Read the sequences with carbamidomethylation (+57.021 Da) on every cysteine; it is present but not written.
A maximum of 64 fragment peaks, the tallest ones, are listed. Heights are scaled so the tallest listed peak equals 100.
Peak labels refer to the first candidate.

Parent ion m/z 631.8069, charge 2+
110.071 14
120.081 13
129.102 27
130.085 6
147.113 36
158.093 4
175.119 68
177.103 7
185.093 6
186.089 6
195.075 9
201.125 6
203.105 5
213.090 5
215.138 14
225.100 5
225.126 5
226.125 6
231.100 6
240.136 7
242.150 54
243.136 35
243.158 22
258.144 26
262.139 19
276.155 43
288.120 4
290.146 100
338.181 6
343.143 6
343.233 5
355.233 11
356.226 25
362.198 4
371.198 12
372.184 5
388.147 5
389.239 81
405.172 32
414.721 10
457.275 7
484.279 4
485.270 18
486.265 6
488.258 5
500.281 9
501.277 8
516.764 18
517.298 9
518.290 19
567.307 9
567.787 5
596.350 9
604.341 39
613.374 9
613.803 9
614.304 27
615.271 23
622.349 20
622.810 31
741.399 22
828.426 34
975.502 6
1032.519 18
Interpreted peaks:
m/z 110.071: H immonium
m/z 120.081: F immonium
m/z 158.093: y1-NH3
m/z 175.119: y1
m/z 203.105: a2
m/z 213.090: b2-H2O
m/z 231.100: b2
m/z 288.120: b3
m/z 362.198: y6-H2O²⁺
m/z 371.198: y6²⁺
m/z 414.721: y7²⁺
m/z 488.258: y8²⁺
m/z 500.281: y4-NH3
m/z 516.764: y9²⁺
m/z 604.341: y5
m/z 622.810: parent-H2O²⁺
m/z 741.399: y6
m/z 828.426: y7
m/z 975.502: y8
m/z 1032.519: y9
Best candidate: ETGFSHSQITR (0.99)
Calculated monoisotopic mass: 1261.6051 Da
Share of listed intensity explained: 29%
Backbone bonds with an ion: 6 of 10
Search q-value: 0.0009
Protein match: Calcineurin B homologous protein 1 (CHP1, Q3SYS6)
Protein positions: 20-30
Species: Bos taurus
Observed mass: 1261.599 Da

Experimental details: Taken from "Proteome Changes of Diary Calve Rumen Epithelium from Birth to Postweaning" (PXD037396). Material from Bos taurus was analysed. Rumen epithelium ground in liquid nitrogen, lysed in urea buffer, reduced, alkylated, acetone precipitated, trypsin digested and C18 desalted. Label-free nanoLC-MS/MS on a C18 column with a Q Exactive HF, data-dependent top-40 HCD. Conditions of this sample: strain: Holstein; material: rumen epithelium. Protease: trypsin. The instrument was Q Exactive HF, and the fragmentation method was HCD.